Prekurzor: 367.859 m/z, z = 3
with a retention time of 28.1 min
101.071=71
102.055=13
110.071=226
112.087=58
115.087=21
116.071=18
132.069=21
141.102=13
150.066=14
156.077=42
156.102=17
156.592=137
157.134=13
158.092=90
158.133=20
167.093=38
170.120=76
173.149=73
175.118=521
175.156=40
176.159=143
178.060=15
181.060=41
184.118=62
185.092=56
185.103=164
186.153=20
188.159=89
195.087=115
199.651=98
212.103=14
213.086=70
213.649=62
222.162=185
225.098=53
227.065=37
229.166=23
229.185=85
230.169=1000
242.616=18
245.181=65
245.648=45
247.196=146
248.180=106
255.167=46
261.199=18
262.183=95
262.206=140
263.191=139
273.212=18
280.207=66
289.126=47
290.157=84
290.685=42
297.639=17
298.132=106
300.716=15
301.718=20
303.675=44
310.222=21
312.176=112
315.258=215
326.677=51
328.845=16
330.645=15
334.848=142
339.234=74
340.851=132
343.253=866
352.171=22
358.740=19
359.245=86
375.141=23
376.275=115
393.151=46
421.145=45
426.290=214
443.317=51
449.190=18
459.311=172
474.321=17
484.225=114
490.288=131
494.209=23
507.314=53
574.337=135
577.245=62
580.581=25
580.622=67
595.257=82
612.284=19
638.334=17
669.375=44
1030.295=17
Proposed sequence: [TMT6plex]-LM[Oxidation]QDGHR [99%]
Chemical formula: C42[13C]4H77N14[15N]O14S | Monoisotopic mass: 1100.5600 Da | Matched intensity: 50% | Backbone bonds with an ion: 6 of 6 | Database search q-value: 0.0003 | Source protein: Coiled-coil domain-containing protein 88B (Ccdc88b, Q4QRL3) | Protein positions: 1149-1155 | Order taken from the database: none
Ions assigned: 230.169: cleaved tag, 343.253: b1, 175.118: y1, 110.071: imm(H), 315.258: a1, 426.290: b2-CH4SO, 185.103: y3^2, 156.592: y2^2, 490.288: b2, 484.225: y4, 312.176: y2, 298.132: y5-NH3^2, 158.092: y1-NH3, 595.257: y5-NH3, 101.071: imm(Q), 112.087: imm(R-NH3), 669.375: b4-CH4SO, 352.171: y3-NH3, 612.284: y5, 242.616: y4^2, 297.639: y5-H2O^2

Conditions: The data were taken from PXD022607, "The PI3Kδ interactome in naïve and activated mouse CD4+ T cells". The biological source of the sample is Mus musculus. Sample conditions: material: CD4+ T cell blasts; extract: streptavidin affinity purification; mixed: p110δ-AviTag vs control pull-down, unstimulated vs TCR-stimulated. The proteins had been digested by trypsin. Instrument used: Q Exactive Plus. Fragmentation used: HCD.